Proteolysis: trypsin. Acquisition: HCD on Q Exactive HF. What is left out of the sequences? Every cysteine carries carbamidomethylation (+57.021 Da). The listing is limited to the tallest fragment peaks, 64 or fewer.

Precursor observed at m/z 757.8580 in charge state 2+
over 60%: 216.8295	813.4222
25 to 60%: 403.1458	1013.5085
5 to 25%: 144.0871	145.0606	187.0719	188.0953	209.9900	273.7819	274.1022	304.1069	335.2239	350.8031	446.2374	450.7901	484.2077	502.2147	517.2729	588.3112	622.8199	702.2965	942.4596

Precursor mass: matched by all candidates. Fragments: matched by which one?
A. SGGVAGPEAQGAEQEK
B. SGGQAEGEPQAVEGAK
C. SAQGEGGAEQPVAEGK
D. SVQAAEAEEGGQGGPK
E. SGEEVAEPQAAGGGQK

The answer is SGEEVAEPQAAGGGQK, option E. For the b and y ions, the match counts are 1 for A, 1 for B, 0 for C, 0 for D and 11 for E.

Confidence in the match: 99%
Peak labels:
mz,ion
145.06,b2
187.07,GE internal
274.10,b3
403.15,b4
446.24,y5
484.21,b5-H2O
502.21,b5
517.27,y6
588.31,y7
702.30,b7
813.42,y9
942.46,y10
1013.51,y11